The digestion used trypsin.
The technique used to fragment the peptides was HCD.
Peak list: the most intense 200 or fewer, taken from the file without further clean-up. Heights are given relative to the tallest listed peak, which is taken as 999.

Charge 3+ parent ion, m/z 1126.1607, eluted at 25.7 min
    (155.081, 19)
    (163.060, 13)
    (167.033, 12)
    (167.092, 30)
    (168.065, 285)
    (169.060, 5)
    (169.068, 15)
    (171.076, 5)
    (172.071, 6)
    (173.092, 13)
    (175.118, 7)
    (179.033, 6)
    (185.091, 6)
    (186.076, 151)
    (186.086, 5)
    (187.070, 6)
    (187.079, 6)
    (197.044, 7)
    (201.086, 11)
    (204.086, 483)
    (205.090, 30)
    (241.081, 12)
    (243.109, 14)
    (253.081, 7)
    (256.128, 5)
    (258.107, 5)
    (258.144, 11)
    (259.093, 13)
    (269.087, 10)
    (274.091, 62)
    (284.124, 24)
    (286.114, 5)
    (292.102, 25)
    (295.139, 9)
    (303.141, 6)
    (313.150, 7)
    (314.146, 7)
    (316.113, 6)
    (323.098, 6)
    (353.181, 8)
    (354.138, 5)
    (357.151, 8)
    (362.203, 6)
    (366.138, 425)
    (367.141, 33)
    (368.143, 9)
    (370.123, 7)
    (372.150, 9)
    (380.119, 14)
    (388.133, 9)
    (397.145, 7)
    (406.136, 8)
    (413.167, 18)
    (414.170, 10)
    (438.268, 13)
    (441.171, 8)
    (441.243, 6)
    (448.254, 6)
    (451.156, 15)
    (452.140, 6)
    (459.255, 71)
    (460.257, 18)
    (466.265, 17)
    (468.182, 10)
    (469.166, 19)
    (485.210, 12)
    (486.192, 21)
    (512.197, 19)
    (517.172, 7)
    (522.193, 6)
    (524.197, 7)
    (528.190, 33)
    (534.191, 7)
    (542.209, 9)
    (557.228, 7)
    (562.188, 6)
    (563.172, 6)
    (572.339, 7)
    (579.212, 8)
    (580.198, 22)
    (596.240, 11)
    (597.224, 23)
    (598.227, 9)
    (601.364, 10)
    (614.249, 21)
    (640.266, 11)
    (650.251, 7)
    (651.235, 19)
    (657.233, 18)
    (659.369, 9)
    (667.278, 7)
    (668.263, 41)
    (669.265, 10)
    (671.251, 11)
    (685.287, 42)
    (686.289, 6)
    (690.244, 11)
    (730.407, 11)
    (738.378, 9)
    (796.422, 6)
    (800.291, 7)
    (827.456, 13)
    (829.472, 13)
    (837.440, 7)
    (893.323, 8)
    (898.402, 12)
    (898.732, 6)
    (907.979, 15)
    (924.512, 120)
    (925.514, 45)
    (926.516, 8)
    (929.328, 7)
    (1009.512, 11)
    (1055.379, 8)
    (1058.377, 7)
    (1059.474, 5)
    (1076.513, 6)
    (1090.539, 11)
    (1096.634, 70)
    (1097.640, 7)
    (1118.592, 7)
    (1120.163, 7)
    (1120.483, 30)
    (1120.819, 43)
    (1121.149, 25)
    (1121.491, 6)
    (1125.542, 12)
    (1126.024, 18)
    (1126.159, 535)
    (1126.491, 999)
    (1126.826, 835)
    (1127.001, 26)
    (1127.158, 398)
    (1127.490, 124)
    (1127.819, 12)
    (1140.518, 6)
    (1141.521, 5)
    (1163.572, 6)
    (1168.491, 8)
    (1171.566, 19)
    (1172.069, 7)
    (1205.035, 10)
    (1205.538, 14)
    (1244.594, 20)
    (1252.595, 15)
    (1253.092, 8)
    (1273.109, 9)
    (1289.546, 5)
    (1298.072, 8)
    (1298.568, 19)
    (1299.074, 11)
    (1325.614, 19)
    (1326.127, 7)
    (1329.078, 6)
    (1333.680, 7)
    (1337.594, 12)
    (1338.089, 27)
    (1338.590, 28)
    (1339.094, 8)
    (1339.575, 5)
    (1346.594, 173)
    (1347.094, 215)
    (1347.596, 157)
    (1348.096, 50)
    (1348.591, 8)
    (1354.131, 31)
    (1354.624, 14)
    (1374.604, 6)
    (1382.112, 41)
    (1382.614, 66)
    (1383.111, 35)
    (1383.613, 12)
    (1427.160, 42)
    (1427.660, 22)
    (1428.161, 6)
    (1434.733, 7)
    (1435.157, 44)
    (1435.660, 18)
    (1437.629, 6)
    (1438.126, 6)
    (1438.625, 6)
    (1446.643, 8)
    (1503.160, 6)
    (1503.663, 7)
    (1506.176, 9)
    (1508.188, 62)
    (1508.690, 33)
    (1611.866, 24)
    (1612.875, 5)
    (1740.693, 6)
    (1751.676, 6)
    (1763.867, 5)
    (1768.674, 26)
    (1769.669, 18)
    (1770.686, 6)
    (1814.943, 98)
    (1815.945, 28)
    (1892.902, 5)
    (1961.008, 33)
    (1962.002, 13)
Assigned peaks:
362.203  y3 +SQK
459.255  y4 +P
572.339  y5 +L
659.369  y6 +S
730.407  y7 +A
827.456  y8 +P
924.512  y9 +P
1118.592  y10 +H(+57.02)
1333.680  y12 +NT
1434.733  y13 +T
1892.902  y17
1140.518  y20^2+ +EEE
1205.035  y21^2+ +E
1298.072  y23^2+ +GE
1346.594  y24^2+ +P
1382.112  y25^2+ +A
1503.160  y27^2+ +NQ
201.086  b2 +AE
258.107  b3 +G
372.150  b4 +N
486.192  b5 +N
614.249  b6 +Q
685.287  b7 +A
258.144  y2-NH3
441.243  y4-H2O
1289.546  y23-NH3^2+
1337.594  y24-H2O^2+
1338.089  y24-NH3^2+
1437.629  y26-NH3^2+
354.138  b4-H2O
468.182  b5-H2O
469.166  b5-NH3
596.240  b6-H2O
597.224  b6-NH3
667.278  b7-H2O
668.263  b7-NH3
173.092  a2
1120.163  p-H2O^3+
1120.483  p-NH3^3+
1126.159  p^3+
256.128  internal PAS
284.124  internal PGE
286.114  internal GNN
295.139  internal PSQ-H2O
313.150  internal PSQ
314.146  internal NQA
316.113  internal GEE
353.181  internal PPAS
357.151  internal NNQ
370.123  internal EEE-H2O
388.133  internal EEE
413.167  internal PGEE
414.170  internal GNNQ
466.265  internal PPASL
542.209  internal PGEEE
671.251  internal PGEEEE
460.257  y4 M+1
598.227  b6-NH3 M+1
669.265  b7-NH3 M+1
686.289  b7 M+1
925.514  y9 M+1
926.516  y9 M+2
1120.819  p-NH3^3+ M+1
1121.149  p-NH3^3+ M+2
1121.491  p-NH3^3+ M+3
1126.491  p^3+ M+1
1126.826  p^3+ M+2
1127.158  p^3+ M+3
1205.538  y21^2+ M+1
1298.568  y23^2+ M+1
1299.074  y23^2+ M+2
1338.590  y24-NH3^2+ M+1
1339.094  y24-NH3^2+ M+2
1347.094  y24^2+ M+1
1347.596  y24^2+ M+2
1348.096  y24^2+ M+3
1382.614  y25^2+ M+1
1383.111  y25^2+ M+2
1383.613  y25^2+ M+3
1438.126  y26-NH3^2+ M+1
1438.625  y26-NH3^2+ M+2
1503.663  y27^2+ M+1
Proposed peptide: AEGNNQAPGEEEEEEEEATNTH(+57.02)PPASLPSQK
Certainty: fairly high
Runners-up: -
Modified residues: carbamidomethylation on H22 | Theoretical neutral mass: 3375.4611 Da | Error: -0.2 ppm | Explained intensity: 59% | Cleavages seen: 20 of 30 | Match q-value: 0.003